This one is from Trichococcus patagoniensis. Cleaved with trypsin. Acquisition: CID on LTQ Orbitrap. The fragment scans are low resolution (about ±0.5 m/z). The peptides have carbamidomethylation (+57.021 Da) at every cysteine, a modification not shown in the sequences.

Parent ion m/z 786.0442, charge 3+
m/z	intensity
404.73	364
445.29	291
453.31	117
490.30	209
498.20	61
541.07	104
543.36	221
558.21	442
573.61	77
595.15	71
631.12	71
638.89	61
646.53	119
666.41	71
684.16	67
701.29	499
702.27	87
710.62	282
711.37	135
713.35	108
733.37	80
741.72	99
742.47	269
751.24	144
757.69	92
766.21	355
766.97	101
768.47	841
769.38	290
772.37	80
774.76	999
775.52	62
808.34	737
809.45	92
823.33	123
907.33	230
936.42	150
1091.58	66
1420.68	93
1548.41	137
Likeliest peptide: KM(+15.99)QQNQEQNFQQPPAPEAAR
Match probability: 90%
Modifications: oxidation on M2
Theoretical neutral mass: 2355.1026 Da
Matched intensity: 46%
Bond coverage: 6 of 19
Measured neutral mass: 2355.111 Da
Ions assigned: y5 = 543.36, y8 = 808.34, y8++ = 404.73, y9 = 936.42, b9++ = 573.61, b11 = 1420.68, b11++ = 710.62, b12++ = 774.76, b13++ = 823.33, b15++ = 907.33, b19++ = 1091.58, b5 or b10++ = 646.53, b12-H2O++ or b12-NH3++ = 766.21, y8 iso1 = 809.45